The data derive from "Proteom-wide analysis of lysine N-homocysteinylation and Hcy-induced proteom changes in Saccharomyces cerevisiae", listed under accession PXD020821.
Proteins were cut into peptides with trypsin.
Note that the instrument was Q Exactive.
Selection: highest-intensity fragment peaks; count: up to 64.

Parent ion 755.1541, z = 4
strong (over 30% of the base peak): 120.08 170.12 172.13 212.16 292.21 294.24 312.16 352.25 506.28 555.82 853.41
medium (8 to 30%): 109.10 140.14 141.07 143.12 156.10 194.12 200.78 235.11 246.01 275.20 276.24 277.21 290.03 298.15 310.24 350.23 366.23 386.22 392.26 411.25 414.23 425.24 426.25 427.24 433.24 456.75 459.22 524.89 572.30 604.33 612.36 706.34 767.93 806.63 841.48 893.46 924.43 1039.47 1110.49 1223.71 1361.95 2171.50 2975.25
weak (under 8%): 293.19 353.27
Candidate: no confident match
Observed mass: 3016.587 Da